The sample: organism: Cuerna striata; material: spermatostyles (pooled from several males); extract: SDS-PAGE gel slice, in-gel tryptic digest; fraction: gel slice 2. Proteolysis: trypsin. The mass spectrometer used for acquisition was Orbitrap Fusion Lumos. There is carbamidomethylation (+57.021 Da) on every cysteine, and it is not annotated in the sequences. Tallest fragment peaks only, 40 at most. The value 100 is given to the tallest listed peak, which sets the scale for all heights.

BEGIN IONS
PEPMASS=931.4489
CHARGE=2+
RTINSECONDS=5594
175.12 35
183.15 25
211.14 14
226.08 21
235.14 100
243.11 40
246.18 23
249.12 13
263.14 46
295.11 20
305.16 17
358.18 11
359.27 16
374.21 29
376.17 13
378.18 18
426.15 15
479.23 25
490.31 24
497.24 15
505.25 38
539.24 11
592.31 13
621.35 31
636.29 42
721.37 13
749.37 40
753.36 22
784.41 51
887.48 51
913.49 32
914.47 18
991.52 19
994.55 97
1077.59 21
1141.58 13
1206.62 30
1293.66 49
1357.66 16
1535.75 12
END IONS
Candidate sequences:
1. YVNQSEM(ox)PIYMMLVK: 0.99
Modifications: oxidation on M7 | Bonds covered: 9 of 14 | Observed mass: 1860.883 Da | Order not fixed by the main ion series: Y1-V2, N3-Q4, S5-E6, P8-I9, V14-K15
Matched peaks:
- a2, 235.14
- y8, 994.55
- y6, 784.41
- y11-CH4SO, 1293.66
- b2, 263.14
- int PIYMM, 636.29
- int PIYMML, 749.37
- b4, 505.25
- y5, 621.35
- y10-CH4SO, 1206.62
- int PIY, 374.21
- y4, 490.31
- y2, 246.18
- y9-CH4SO, 1077.59
- y3, 359.27
- y11, 1357.66
- int YMM, 426.15
- y9, 1141.58
- int MML, 376.17
- int IYMM, 539.24
- int M(ox)PI, 358.18